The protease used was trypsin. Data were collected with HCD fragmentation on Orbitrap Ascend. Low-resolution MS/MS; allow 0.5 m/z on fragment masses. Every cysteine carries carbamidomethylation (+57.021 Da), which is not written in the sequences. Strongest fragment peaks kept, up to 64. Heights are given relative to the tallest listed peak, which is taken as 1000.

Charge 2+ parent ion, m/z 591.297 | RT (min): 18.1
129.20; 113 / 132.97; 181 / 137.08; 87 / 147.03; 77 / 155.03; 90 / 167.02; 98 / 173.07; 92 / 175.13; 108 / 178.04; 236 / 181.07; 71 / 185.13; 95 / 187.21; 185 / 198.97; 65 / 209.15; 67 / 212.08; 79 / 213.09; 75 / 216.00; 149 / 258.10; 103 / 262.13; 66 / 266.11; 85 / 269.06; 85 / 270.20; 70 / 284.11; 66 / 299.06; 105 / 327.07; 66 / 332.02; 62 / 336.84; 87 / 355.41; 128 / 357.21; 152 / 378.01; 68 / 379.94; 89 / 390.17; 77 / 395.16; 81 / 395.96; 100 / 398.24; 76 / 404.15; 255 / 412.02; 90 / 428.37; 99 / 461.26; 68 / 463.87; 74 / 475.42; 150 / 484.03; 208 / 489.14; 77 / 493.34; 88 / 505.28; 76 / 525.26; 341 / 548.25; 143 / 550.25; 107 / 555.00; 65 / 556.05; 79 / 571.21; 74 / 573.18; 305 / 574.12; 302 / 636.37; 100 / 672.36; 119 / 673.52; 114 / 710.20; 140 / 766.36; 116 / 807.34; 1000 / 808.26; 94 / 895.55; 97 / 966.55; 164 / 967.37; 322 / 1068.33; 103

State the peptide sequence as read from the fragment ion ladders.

The precursor appears at m/z 591.297 with charge 2+; its neutral mass is 1180.579 Da.

With water plus a proton (19.018) as the starting point, the y ladder from the C-terminus reads:
y ion 155.03: +136.01 = residues not identified by this step
y ion 212.08: +57.05 = G
y ion 299.06: +86.98 = S
y ion 428.37: +129.31 = E
y ion 525.26: +96.89 = P
y ion 766.36: +241.10 = a mass that would fit K/Q + L/I
y ion 895.55: +129.19 = E
y ion 966.55: +71.00 = A
Between the last y ion and the whole peptide (MH+): 215.04 = a mass that would fit K/Q + S, or N + T

What the steps support is <gap 215.04>AE<gap 241.10>PESG<gap 136.01>; they leave the rest open.

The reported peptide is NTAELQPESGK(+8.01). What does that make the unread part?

NT accounts for the 215.04 gap (calc. 215.091).
LQ accounts for the 241.10 gap (calc. 241.143).
K(+8.01) accounts for the 136.01 gap (calc. 136.109).
Calculated mass 1180.582 Da; observed 1180.579 Da.

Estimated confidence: 99%
Annotation:
- y5, 525.26
- y9^2+, 484.03
- y9, 966.55
- b2, 216.00
- y7, 766.36
- y3, 299.06
- y4, 428.37
- y8, 895.55
- y1, 155.03
- y1-H2O, 137.08
- b3-H2O, 269.06
- y2, 212.08
- b4-H2O, 398.24
- y6^2+, 327.07
- b2-NH3, 198.97